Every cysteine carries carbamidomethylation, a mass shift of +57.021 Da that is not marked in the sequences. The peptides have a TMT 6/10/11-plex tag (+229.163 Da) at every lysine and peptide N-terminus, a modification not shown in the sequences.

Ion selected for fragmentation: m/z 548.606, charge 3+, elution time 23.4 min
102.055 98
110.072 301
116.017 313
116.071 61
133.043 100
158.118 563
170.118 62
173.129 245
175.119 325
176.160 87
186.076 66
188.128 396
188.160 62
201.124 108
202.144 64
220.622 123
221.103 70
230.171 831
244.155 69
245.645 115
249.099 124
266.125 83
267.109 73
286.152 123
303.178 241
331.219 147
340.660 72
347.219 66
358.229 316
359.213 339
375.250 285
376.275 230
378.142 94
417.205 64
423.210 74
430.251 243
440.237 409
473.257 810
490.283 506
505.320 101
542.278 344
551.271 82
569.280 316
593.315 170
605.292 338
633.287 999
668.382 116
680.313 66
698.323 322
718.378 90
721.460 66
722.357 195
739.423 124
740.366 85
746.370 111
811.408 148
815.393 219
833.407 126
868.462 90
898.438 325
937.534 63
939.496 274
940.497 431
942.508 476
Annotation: [(175.119, "y1 +R"), (303.178, "y2 +Q"), (440.237, "y3 +H"), (220.622, "y3^2"), (569.280, "y4 +E"), (698.323, "y5 +E"), (811.408, "y6 +L"), (898.438, "y7 +S"), (358.229, "b1 +Q"), (473.257, "b2 +D"), (633.287, "b3 +C"), (746.370, "b4 +I"), (833.407, "b5 +S"), (286.152, "y2-NH3"), (423.210, "y3-NH3"), (551.271, "y4-H2O"), (680.313, "y5-H2O"), (340.660, "y5-H2O^2"), (815.393, "b5-H2O"), (605.292, "a3"), (718.378, "a4"), (173.129, "internal IS-CO"), (201.124, "internal IS"), (249.099, "internal EH-H2O"), (266.125, "internal HQ"), (267.109, "internal EH"), (102.055, "immonium E"), (110.072, "immonium H"), (133.043, "immonium C(cam)"), (230.171, "intact tag")]
Peptide call: QDCISLEEHQR
Probability: 99%
Modifications: only the fixed ones | Chemical formula: C64[13C]4H111N20[15N]O24S | Theoretical neutral mass: 1642.7936 Da | Matched intensity: 54% | Cleavages seen: 10 of 10 | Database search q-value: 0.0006 | Source protein: E3 ubiquitin-protein ligase DTX3L (Dtx3l, Q3UIR3) | Protein's organism: Mus musculus | Residues the ladder does not order: none

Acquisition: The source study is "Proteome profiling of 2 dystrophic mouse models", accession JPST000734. organism=Mus musculus. Sample conditions: strain: C57BL/6 background; material: tibialis anterior muscle; health: mixed: healthy and Duchenne muscular dystrophy models; time: 16 weeks of age; multiplexed genotypes: wild type, mdx, mdx52 (3 mice each); fraction: IEF fraction 52. Proteins were cut into peptides with trypsin. Acquisition details: instrument Q Exactive, fragmentation HCD.